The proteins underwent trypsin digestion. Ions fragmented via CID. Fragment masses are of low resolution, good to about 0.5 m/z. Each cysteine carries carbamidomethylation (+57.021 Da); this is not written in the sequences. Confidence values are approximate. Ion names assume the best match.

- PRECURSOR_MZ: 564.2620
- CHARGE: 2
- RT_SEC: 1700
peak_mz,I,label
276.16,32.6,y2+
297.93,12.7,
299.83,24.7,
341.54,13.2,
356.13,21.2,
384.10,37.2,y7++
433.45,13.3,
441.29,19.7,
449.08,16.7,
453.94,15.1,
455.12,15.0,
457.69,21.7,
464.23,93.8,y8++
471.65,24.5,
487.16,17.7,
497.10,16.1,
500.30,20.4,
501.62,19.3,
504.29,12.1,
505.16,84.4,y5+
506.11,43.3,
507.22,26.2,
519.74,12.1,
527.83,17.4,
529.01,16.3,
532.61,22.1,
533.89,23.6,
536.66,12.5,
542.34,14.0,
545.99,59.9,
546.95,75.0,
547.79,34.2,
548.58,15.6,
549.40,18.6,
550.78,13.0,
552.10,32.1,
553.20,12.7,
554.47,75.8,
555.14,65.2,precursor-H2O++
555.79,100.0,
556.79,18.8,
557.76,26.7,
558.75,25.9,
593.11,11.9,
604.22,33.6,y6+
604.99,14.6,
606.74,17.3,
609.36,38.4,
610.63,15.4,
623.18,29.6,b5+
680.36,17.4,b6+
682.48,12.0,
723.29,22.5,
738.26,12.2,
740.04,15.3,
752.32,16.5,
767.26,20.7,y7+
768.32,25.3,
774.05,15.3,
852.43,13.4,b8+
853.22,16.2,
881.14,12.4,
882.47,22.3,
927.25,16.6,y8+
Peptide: SLCYVGGDTR, probability 99%
Modifications: only the fixed ones
Elemental formula: C46H74N14O17S
Precursor mass error: +1.5 ppm
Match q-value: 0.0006